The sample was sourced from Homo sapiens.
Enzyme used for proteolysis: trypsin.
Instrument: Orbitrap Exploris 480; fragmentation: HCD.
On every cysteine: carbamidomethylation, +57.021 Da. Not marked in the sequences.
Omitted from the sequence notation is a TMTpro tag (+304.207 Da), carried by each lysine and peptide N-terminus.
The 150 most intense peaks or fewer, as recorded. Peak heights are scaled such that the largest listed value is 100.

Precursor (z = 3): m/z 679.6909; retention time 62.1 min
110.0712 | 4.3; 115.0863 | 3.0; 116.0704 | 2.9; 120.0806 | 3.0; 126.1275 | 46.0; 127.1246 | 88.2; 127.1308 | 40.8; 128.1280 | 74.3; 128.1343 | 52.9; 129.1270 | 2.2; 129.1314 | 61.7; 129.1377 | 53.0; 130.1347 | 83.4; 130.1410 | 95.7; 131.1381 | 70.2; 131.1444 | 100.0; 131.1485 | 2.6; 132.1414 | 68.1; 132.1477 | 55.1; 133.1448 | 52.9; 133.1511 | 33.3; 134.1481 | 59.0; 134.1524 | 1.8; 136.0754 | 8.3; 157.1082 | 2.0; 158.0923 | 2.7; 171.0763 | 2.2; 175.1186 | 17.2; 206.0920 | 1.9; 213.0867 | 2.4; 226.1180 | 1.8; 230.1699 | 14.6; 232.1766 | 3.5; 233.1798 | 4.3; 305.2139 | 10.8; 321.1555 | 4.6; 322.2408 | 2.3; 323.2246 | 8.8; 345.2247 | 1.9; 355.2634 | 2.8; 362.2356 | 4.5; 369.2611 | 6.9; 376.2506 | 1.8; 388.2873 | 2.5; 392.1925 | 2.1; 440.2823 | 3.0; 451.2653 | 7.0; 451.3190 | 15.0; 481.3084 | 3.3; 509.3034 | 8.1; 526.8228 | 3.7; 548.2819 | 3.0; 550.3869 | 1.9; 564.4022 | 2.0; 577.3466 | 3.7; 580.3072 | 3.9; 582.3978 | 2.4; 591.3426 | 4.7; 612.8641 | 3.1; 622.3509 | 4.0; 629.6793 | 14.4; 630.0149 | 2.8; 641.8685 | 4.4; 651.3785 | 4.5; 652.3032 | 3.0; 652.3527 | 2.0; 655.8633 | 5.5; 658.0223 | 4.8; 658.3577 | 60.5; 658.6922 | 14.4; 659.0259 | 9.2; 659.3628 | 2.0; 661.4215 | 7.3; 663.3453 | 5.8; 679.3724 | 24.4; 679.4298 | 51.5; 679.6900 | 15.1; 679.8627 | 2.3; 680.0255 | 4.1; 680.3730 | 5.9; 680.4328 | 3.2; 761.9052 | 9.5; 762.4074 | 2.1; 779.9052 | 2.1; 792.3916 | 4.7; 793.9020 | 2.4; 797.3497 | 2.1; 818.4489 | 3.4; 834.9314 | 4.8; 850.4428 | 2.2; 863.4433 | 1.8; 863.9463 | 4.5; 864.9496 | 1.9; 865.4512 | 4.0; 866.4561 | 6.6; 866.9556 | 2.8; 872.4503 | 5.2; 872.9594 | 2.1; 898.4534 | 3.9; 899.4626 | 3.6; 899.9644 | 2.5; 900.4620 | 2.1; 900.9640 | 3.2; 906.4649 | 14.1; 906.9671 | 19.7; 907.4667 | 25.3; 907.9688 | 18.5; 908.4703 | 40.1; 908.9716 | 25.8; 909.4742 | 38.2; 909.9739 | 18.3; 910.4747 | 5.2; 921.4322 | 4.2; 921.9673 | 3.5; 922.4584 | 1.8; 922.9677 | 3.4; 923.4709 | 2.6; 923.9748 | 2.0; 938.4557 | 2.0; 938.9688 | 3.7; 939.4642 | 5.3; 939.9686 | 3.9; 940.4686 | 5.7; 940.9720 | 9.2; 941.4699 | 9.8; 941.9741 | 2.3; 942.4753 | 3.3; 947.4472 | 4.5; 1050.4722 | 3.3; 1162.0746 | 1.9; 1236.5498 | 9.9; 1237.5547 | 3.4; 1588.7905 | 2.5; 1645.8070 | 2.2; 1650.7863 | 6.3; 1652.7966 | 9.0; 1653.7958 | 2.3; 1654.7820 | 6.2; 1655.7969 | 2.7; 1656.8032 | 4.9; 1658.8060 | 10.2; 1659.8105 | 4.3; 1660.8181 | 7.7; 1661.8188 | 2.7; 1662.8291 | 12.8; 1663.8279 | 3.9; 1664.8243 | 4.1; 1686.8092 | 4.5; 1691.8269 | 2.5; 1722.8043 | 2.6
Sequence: KWQ[Deamidated]EEM[Oxidation]ELYR
Confidence in the match: 90%
Other contenders: n/a
Chemical formula: C79[13C]14H143N17[15N]4O27S
Calculated mass: 2036.0534 Da
Cleavages seen: 8 of 9
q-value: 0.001
Organism: Homo sapiens
Precursor neutral mass: 2036.051 Da
Peak labels: reporter ion at 126.1275, reporter ion at 127.1246, reporter ion at 127.1308, reporter ion at 128.1280, reporter ion at 128.1343, reporter ion at 129.1270, reporter ion at 129.1314, reporter ion at 129.1377, reporter ion at 130.1347, reporter ion at 130.1410, reporter ion at 131.1381, reporter ion at 131.1444, reporter ion at 131.1485, reporter ion at 132.1414, reporter ion at 132.1477, reporter ion at 133.1448, reporter ion at 133.1511, reporter ion at 134.1481, reporter ion at 134.1524, Imm-Y at 136.0754, y1-H2O at 157.1082, y1-NH3 at 158.0923, y1 at 175.1186, whole tag at 305.2139, y2-NH3 at 321.1555, b1++ at 369.2611, y3 at 451.2653, b3++ at 526.8228, y4 at 580.3072, b4++ at 591.3426, b5++ at 655.8633, precursor-CH4SO+++ at 658.3577, precursor-CH4SO+++ isotope at 658.6922, precursor-CH4SO+++ 2nd isotope at 659.0259, precursor-CH4SO+++ 3rd isotope at 659.3628, y5-CH4SO at 663.3453, precursor+++ at 679.6900, precursor+++ isotope at 680.0255, y6-CH4SO at 792.3916, b7++ at 793.9020, b8++ at 850.4428, y7-CH4SO at 921.4322, y8-CH4SO at 1050.4722, y9-CH4SO at 1236.5498, y9-CH4SO isotope at 1237.5547